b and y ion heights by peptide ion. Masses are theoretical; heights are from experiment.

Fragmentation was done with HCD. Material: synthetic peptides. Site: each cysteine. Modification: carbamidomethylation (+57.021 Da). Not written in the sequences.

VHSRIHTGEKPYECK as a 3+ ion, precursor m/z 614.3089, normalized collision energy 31
802.90 = 100.0 = y13++
696.30 = 76.0 = y5
307.14 = 62.0 = y2
237.13 = 53.0 = b2
573.31 = 40.0 = b10++
767.89 = 36.0 = b13++
556.26 = 25.0 = y9++
730.41 = 24.0 = b6
509.26 = 23.0 = b9++
365.71 = 21.0 = b6++
147.11 = 20.0 = y1
847.91 = 19.0 = b14++
871.43 = 18.0 = y14++
759.38 = 17.0 = y12++
824.40 = 16.0 = y6
1010.46 = 16.0 = y8
416.23 = 14.0 = b7++
1017.52 = 12.0 = b9
1111.51 = 11.0 = y9
444.74 = 8.0 = b8++
348.65 = 7.0 = y5++
593.35 = 7.0 = b5
1145.62 = 7.0 = b10
436.19 = 6.0 = y3
480.27 = 6.0 = b4
412.70 = 5.0 = y6++
703.37 = 5.0 = b12++
505.73 = 4.0 = y8++
681.33 = 4.0 = y11++
953.44 = 4.0 = y7

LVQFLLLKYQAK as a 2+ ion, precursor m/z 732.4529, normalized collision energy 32
341.22 = 100.0 = b3
1123.69 = 99.0 = y9
863.53 = 97.9 = y7
626.38 = 88.8 = y10++
976.62 = 81.6 = y8
750.45 = 75.5 = y6
509.27 = 64.3 = y4
637.37 = 61.2 = y5
147.11 = 58.2 = y1
213.16 = 55.1 = b2
1251.75 = 52.1 = y10
675.91 = 31.6 = y11++
488.29 = 29.6 = b4
218.15 = 27.5 = y2
601.37 = 26.5 = b5
346.21 = 15.3 = y3

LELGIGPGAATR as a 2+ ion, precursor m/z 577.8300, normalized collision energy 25
629.34 = 100.0 = y7
243.13 = 53.0 = b2
456.77 = 46.0 = y10++
572.32 = 39.0 = y6
799.44 = 35.0 = y9
413.24 = 28.0 = b4
912.53 = 23.0 = y10
526.32 = 16.0 = b5
356.22 = 12.0 = b3
742.42 = 12.0 = y8
583.34 = 6.0 = b6
347.20 = 4.0 = y3
371.71 = 4.0 = y8++
521.29 = 3.0 = y11++
276.17 = 2.0 = y2
286.66 = 2.0 = y6++
315.17 = 2.0 = y7++
400.22 = 2.0 = y9++
175.12 = 1.0 = y1
418.24 = 1.0 = y4
475.26 = 1.0 = y5
1041.57 = 1.0 = y11

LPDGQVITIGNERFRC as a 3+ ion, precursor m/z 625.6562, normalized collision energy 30
832.91 = 100.0 = y14++
775.40 = 74.1 = y13++
881.44 = 53.5 = y15++
633.32 = 43.1 = y10++
682.86 = 39.6 = y11++
576.78 = 20.7 = y9++
746.89 = 12.1 = y12++
211.14 = 6.9 = b2
469.72 = 6.9 = y7++
326.17 = 5.2 = b3
383.19 = 3.4 = b4
511.25 = 3.4 = b5
526.26 = 3.4 = y8++
610.32 = 3.4 = b6